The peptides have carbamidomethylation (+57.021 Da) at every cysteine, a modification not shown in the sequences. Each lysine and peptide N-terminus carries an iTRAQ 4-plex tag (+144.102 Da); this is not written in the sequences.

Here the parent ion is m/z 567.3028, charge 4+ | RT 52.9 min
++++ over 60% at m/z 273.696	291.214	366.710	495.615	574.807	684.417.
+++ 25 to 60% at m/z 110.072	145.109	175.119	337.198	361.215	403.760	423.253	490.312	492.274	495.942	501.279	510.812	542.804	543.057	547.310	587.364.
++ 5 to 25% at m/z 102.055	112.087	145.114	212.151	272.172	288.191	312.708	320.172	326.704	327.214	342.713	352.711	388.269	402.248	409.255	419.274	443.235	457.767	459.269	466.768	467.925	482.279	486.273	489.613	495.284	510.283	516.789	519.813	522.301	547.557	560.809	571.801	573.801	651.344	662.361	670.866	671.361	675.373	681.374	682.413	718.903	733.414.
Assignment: GEKELSSEPRT[Phospho]PPAQK
Confidence in the match: 60%
Next best: GEKELSS[Phospho]EPRTPPAQK - 25%; GEKELS[Phospho]SEPRTPPAQK - 15%
Same sequence; the site is what is uncertain.
Taxon: Mus musculus
Observed mass: 2265.182 Da
Peak identities (top candidate): 291.214: y1; 419.274: y2; 490.312: y3; 587.364: y4; 684.417: y5; 342.713: y5²⁺; 366.710: b4²⁺; 423.253: b5²⁺; 466.768: b6²⁺; 510.283: b7²⁺; 574.807: b8²⁺; 467.925: b10³⁺; 402.248: y2-NH3; 510.812: y8-H3PO4²⁺; 662.361: y11-H3PO4²⁺; 718.903: y12-H3PO4²⁺; 457.767: b6-H2O²⁺; 501.279: b7-H2O²⁺; 542.804: precursor-H3PO4⁴⁺; 102.055: imm. E; 112.087: imm. R-NH3; 145.109: tag ion; 543.057: precursor-H3PO4⁴⁺+i

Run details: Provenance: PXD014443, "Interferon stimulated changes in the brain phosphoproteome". The material is from Mus musculus. The sample: material: primary astrocytes; extract: singly phosphorylated peptides; fraction: 2. Digestion: trypsin. Tandem mass spectra were obtained on Q Exactive.